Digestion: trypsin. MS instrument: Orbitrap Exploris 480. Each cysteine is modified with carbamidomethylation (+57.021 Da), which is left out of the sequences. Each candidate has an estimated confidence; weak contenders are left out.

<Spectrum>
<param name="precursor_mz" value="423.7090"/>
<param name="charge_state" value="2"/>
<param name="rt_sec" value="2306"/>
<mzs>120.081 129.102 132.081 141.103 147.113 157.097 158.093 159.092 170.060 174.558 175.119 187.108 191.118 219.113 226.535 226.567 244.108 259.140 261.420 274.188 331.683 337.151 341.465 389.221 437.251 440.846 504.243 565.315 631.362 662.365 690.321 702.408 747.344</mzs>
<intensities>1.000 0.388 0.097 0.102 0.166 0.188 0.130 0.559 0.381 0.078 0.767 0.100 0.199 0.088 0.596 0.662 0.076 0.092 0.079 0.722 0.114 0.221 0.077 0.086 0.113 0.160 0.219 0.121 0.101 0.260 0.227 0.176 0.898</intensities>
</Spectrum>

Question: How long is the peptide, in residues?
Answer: The peptide is 7 residues long.

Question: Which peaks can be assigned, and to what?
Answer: {"129.10": "a_2", "157.10": "b_2", "158.09": "y_1-17", "159.09": "immonium W", "175.12": "y_1", "244.11": "y_4-17(2+)", "274.19": "y_2", "337.15": "y_5-17(2+)", "504.24": "y_4", "690.32": "y_5", "747.34": "y_6"}

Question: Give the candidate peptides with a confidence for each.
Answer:
  VGWDDVR [99%]